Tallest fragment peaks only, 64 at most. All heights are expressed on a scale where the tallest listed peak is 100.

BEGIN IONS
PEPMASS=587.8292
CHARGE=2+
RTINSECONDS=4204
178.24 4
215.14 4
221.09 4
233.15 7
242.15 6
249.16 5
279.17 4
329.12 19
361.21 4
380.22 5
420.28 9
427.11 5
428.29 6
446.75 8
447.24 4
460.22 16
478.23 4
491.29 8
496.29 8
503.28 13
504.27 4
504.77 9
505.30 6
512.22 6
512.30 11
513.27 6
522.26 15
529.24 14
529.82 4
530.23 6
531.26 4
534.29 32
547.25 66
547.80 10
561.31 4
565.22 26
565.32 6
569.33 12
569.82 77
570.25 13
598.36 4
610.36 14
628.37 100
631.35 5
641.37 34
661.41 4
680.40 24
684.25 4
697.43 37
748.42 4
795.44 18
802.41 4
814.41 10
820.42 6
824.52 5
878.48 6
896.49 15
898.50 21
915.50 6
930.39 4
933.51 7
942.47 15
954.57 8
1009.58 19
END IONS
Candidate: LYNKYITLF 0.90
Mods: none | Precursor mass error: +0.4 ppm | Bond coverage: 4 of 8 | Source protein: STAM-binding protein (STAMBP, O95630) | Protein positions: 62-70 | Taxon: Homo sapiens | Neutral mass: 1173.644 Da | Residues the ladder does not order: L1-Y2, N3-I6
Annotation: 279.17 (y(2)), 380.22 (y(3)), 898.50 (y(7)), 795.44 (b(6)), 896.49 (b(7)), 1009.58 (b(8)), 878.48 (b(7)-18), 496.29 (b(8)-18^2), 249.16 (a(2))

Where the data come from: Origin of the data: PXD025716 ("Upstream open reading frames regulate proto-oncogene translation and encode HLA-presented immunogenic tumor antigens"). The biological material was derived from Homo sapiens. Sample details: material: CD34-enriched hematopoietic progenitor cells from mobilized blood; clinical group: benign (no hematological malignancy); extract: HLA class I peptides (W6/32 immunoaffinity); method: nano-LC-MS/MS, Orbitrap Fusion Lumos, CID, positive. Take into account that no protease digestion was applied to these peptides. Fragment ions were generated by CID.